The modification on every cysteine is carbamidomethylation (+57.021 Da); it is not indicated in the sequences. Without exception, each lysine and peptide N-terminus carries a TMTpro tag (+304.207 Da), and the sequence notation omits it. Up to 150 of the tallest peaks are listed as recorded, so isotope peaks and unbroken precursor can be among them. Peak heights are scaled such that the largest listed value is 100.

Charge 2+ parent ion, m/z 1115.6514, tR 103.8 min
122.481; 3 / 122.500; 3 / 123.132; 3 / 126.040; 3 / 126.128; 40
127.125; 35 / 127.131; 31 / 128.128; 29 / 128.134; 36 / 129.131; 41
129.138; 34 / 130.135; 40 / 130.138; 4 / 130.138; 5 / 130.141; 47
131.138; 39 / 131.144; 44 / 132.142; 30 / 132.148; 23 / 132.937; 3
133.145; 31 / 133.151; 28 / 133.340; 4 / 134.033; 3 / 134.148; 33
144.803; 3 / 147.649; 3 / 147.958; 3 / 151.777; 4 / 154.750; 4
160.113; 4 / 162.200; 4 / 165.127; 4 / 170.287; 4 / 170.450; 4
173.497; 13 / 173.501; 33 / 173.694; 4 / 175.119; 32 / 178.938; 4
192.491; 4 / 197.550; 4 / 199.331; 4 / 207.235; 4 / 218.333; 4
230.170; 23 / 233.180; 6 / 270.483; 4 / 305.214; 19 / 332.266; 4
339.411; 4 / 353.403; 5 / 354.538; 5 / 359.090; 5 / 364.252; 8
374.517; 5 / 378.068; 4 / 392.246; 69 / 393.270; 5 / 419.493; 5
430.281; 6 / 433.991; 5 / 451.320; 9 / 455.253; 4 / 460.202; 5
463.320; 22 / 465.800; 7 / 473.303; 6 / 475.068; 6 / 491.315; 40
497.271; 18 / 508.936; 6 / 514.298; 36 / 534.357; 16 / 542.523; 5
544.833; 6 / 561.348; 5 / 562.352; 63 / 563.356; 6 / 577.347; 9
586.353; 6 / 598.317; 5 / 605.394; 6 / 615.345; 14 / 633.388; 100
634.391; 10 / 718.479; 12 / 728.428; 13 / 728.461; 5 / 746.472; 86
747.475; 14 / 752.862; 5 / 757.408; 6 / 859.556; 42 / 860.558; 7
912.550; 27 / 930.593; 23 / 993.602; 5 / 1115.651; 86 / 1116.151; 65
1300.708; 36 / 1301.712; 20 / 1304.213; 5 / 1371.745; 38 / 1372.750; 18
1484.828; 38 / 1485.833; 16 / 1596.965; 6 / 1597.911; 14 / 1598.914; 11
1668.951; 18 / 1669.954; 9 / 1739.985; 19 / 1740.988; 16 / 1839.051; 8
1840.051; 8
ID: SVAALLAGTTEAILTPLER
Reliability: very strong
Modifications: only the fixed ones
Molecular formula: C93[13C]7H173N23[15N]2O31
Calculated monoisotopic mass: 2229.2905 Da
Error: -1.0 ppm
Explained intensity: 84%
Bonds covered: 12 of 18
Order not shown by the fragments: G8-E11, A12-I13, P16-E18
Peak labels: 175.12: y1+, 514.30: y4+, 615.35: y5+, 728.43: y6+, 912.55: y8+, 1300.71: y12+, 1371.75: y13+, 1484.83: y14+, 1597.91: y15+, 1668.95: y16+, 1739.99: y17+, 1839.05: y18+, 392.25: b1+, 491.32: b2+, 562.35: b3+, 633.39: b4+, 746.47: b5+, 859.56: b6+, 930.59: b7+, 497.27: y4-NH3+, 598.32: y5-NH3+, 473.30: b2-H2O+, 728.46: b5-H2O+, 364.25: a1+, 463.32: a2+, 534.36: a3+, 605.39: a4+, 718.48: a5+, 1115.65: parent++, 305.21: cleaved tag, 126.13: tag reporter, 127.13: tag reporter, 127.13: tag reporter, 128.13: tag reporter, 128.13: tag reporter, 129.13: tag reporter, 129.14: tag reporter, 130.14: tag reporter, 130.14: tag reporter, 130.14: tag reporter, 130.14: tag reporter, 131.14: tag reporter, 131.14: tag reporter, 132.14: tag reporter, 132.15: tag reporter, 133.15: tag reporter, 133.15: tag reporter, 134.15: tag reporter, 563.36: b3+ isotope, 634.39: b4+ isotope, 747.48: b5+ isotope, 860.56: b6+ isotope, 1116.15: parent++ isotope, 1301.71: y12+ isotope, 1372.75: y13+ isotope, 1485.83: y14+ isotope, 1598.91: y15+ isotope, 1669.95: y16+ isotope, 1740.99: y17+ isotope, 1840.05: y18+ isotope

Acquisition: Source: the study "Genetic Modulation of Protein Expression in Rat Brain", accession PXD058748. The sample is from Rattus norvegicus. Experimental condition: material: whole brain. The enzyme used for digestion was trypsin. Acquisition: HCD on Orbitrap Fusion.